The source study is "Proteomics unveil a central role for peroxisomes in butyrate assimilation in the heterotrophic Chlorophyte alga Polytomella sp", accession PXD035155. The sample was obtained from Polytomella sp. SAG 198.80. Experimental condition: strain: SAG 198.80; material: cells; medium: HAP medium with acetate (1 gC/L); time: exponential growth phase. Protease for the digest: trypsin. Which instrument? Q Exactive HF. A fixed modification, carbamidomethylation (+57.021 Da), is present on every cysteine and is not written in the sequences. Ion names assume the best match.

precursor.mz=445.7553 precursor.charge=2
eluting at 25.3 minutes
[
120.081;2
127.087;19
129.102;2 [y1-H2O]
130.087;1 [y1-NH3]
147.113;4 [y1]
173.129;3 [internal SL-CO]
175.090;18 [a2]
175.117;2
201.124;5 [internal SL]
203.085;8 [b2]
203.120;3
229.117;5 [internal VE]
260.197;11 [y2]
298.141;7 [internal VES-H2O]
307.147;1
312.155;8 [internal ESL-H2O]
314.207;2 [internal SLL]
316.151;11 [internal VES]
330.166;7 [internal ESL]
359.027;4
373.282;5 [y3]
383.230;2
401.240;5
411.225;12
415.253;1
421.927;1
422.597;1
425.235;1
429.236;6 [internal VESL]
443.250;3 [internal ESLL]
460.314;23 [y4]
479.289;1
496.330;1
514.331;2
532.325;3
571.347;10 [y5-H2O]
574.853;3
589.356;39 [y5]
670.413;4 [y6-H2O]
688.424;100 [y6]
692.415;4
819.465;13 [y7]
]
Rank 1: AMVESLLK (high, 99%)
Chemical formula: C39H71N9O12S
Monoisotopic mass: 889.4943 Da
Mass error: +2.0 ppm
Cleavages seen: 7 of 7
Protein match: RmlD-like substrate binding domain-containing protein (PPAR00522_LOCUS10480, A0A7S0YFU6)
Residues whose order the peaks leave open: none